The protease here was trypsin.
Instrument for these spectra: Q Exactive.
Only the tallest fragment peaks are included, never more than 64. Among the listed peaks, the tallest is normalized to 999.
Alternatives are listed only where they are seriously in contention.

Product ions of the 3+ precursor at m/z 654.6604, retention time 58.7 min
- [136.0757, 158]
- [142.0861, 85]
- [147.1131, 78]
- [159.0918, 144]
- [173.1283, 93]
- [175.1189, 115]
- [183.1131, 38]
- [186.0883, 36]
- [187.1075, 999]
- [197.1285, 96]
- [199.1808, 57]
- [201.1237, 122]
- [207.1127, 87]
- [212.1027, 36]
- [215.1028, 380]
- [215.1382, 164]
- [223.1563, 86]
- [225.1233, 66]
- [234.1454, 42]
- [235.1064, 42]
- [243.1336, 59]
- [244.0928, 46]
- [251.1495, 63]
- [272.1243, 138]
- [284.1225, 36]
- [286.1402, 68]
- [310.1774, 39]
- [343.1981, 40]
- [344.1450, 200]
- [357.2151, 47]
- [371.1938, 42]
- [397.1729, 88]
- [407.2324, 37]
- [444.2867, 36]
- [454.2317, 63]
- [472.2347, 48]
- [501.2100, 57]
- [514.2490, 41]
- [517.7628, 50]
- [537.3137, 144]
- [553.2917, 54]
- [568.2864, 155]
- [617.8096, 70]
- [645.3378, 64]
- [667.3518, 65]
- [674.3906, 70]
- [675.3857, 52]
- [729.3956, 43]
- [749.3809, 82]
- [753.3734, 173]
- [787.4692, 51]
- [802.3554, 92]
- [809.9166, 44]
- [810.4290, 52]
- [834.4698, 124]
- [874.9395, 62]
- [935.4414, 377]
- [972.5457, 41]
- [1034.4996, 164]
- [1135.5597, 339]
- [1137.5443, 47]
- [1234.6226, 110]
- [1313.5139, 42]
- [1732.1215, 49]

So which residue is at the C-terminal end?
That is lysine (K).

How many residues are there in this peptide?
Number of residues: 18.

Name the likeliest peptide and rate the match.
DVEIGDVVTVGEC[Methylthio]RPLSK (confidence 0.99)

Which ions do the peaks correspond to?
147.1131 = y1, 173.1283 = int. VT-CO, 183.1131 = int. VT-H2O, 187.1075 = a2, 201.1237 = int. VT, 215.1028 = b2, 215.1382 = int. EI-CO, 225.1233 = int. EI-H2O, 234.1454 = y2, 243.1336 = int. EI, 272.1243 = int. GDV, 286.1402 = int. IGD, 344.1450 = b3, 357.2151 = int. VTVG, 371.1938 = int. GDVV, 444.2867 = y4, 514.2490 = b5, 517.7628 = y9 2+, 568.2864 = y10 2+, 617.8096 = y11 2+, 667.3518 = y12 2+, 749.3809 = y6, 753.3734 = y14 2+, 809.9166 = y15 2+, 935.4414 = y8, 1034.4996 = y9, 1135.5597 = y10, 1234.6226 = y11